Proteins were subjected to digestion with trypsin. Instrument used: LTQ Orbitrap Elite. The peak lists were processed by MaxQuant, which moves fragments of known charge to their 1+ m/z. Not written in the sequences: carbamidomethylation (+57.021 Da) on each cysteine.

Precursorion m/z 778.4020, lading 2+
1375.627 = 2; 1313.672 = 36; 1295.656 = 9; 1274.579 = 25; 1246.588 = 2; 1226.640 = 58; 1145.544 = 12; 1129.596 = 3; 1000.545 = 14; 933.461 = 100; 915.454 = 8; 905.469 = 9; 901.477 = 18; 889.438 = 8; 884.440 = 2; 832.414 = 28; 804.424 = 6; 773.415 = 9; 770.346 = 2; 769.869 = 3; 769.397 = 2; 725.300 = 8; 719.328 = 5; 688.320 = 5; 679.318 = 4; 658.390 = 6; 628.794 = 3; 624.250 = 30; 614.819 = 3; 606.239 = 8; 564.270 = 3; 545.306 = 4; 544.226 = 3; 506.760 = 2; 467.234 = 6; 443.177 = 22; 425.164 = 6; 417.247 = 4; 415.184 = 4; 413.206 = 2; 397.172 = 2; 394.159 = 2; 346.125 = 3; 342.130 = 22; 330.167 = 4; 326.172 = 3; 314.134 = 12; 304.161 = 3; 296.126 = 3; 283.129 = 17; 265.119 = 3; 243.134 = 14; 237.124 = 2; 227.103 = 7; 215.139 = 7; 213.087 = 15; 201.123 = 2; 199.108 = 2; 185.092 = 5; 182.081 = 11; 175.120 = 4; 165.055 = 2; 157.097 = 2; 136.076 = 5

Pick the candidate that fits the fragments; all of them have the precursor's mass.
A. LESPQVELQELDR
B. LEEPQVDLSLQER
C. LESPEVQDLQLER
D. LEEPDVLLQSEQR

The answer is C, LESPEVQDLQLER. Matched b and y ions per candidate: 7 for A, 5 for B, 13 for C and 3 for D.

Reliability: 99%
Peak assignments: y1 = 175.120, a2 = 215.139, b2 = 243.134, internal ESP-18 = 296.126, y2 = 304.161, internal ESP = 314.134, internal PEV = 326.172, b3 = 330.167, internal SPEV = 413.206, y3 = 417.247, internal ESPE = 443.177, y4 = 545.306, y5 = 658.390, prec-18(2+) = 769.397, y6 = 773.415, y7 = 901.477, y8 = 1000.545, y9 = 1129.596, y10 = 1226.640, y11-18 = 1295.656, y11 = 1313.672